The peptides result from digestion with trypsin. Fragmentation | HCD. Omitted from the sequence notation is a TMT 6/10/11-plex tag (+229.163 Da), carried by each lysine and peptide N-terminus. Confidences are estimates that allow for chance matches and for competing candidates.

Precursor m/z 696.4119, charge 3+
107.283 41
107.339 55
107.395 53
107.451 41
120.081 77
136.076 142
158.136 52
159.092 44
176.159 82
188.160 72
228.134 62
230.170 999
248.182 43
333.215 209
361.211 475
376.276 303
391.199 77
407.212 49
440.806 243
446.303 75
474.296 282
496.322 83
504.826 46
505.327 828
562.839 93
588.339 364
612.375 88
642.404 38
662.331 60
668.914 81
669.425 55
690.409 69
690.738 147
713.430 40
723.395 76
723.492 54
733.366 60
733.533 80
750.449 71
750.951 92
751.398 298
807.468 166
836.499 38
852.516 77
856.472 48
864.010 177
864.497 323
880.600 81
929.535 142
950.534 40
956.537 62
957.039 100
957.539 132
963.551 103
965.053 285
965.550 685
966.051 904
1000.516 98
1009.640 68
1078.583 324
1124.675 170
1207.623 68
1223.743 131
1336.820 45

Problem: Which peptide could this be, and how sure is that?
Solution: MINYLVDEFKK
ID confidence: very high

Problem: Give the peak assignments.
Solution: 376.276 (y1); 733.533 (y2); 880.600 (y3); 440.806 (y3++); 1009.640 (y4); 505.327 (y4++); 1124.675 (y5); 562.839 (y5++); 1223.743 (y6); 612.375 (y6++); 1336.820 (y7); 668.914 (y7++); 750.449 (y8++); 807.468 (y9++); 864.010 (y10++); 361.211 (b1); 474.296 (b2); 588.339 (b3); 751.398 (b4); 864.497 (b5); 963.551 (b6); 1078.583 (b7); 1207.623 (b8); 856.472 (b10++); 496.322 (y4-H2O++); 333.215 (a1); 446.303 (a2); 690.409 (prec-H2O+++); 690.738 (prec-NH3+++); 228.134 (int(IN)); 391.199 (int(INY)); 120.081 (Imm-F); 136.076 (Imm-Y); 230.170 (cleaved tag); 750.951 (y8++ iso1)

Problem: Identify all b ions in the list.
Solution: b1, b2, b3, b4, b5, b6, b7, b8 and b10.